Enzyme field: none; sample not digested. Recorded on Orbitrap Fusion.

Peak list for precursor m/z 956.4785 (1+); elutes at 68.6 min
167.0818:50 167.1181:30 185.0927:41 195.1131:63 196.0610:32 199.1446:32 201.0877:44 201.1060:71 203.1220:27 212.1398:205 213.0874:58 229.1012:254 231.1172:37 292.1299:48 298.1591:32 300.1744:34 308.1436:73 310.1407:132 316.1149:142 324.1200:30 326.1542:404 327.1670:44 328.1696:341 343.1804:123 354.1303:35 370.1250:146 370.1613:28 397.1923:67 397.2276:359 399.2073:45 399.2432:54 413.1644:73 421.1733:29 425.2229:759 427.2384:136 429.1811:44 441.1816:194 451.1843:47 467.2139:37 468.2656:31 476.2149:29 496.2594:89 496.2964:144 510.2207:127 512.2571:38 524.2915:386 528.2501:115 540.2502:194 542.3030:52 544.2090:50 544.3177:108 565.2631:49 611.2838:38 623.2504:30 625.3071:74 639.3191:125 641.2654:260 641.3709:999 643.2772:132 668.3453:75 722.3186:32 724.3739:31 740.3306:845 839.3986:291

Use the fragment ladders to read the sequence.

Converting the precursor at m/z 956.4785 (1+) to neutral mass gives 955.471 Da.

b series, reading in from the N-terminus, initial value a proton (1.007):
b2 201.0877: +200.0804 = possibly A + E, or C + P
b3 316.1149: +115.0272 = D
b4 413.1644: +97.0495 = P
b5 510.2207: +97.0563 = P
b6 641.2654: +131.0447 = M
b7 740.3306: +99.0652 = V
b8 839.3986: +99.0680 = V
What remains between the final b ion and the whole peptide (MH+, less water)? 99.07 = V

Putting the steps together: {200.0804}DPPMVVV. This is not a full sequence.

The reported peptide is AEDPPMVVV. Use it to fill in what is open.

200.0804 Da is AE, whose residues add up to 200.080.
Whole peptide: calculated 955.468 Da, measured 955.471.

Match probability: 0.99
Identified fragments:
641.3709 → y6
740.3306 → b7
425.2229 → internal-PPMV
326.1542 → internal-PPM
524.2915 → internal-PPMVV
328.1696 → internal-PMV
839.3986 → b8
641.2654 → b6
441.1816 → internal-DPPM
316.1149 → b3
427.2384 → internal-PMVV
310.1407 → internal-DPP
510.2207 → b5
544.3177 → y5
413.1644 → b4
201.0877 → b2
722.3186 → b7-18
199.1446 → y2-18
623.2504 → b6-18